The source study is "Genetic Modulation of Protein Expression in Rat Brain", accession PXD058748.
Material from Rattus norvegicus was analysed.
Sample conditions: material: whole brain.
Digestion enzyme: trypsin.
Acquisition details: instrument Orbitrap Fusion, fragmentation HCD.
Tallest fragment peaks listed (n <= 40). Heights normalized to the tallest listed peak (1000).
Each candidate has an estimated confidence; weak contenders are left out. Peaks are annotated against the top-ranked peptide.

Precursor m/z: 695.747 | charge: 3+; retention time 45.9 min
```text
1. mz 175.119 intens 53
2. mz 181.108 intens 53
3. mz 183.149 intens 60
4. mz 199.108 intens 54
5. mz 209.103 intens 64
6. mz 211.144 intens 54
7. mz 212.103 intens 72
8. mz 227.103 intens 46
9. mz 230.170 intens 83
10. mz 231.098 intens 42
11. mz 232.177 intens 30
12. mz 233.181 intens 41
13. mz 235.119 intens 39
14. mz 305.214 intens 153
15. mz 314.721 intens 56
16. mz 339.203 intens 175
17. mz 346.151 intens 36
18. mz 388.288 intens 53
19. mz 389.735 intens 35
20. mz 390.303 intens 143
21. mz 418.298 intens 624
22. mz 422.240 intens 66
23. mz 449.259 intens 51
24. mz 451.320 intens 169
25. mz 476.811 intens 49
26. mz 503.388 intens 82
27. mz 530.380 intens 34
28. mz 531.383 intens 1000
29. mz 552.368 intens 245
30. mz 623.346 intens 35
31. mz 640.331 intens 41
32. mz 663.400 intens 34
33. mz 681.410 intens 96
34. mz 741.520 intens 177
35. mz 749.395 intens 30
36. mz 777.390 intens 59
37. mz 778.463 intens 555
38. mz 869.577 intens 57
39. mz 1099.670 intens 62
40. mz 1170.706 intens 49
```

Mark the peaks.
AH-CO internal (181.108), IP-CO internal (183.149), PE-CO internal (199.108), AH internal (209.103), IP internal (211.144), PE internal (227.103), TE internal (231.098), HP internal (235.119), tag ion (305.214), PLQ internal (339.203), y4++ (389.735), a1 (390.303), b1 (418.298), y5-H2O++ (449.259), y1 (451.320), a2 (503.388), b2 (531.383), y2 (552.368), PLQTEA internal (640.331), y3-H2O (663.400), y3 (681.410), b4 (741.520), y4 (778.463), b5 (869.577), b7 (1099.670), b8 (1170.706)

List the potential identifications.
#1 [+304.2071]-LIPLQTEAHPETK[+304.2071] (99%)

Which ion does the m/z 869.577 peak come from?
m/z 869.577 is due to b5, that is, the first 5 residues (LIPLQ), charge 1+.

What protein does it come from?
Leucine-rich repeat-containing protein 7 (Lrrc7, P70587), residues 406 to 418 (shared; other genes: 9).

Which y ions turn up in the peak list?
y1, y2, y3 and y4.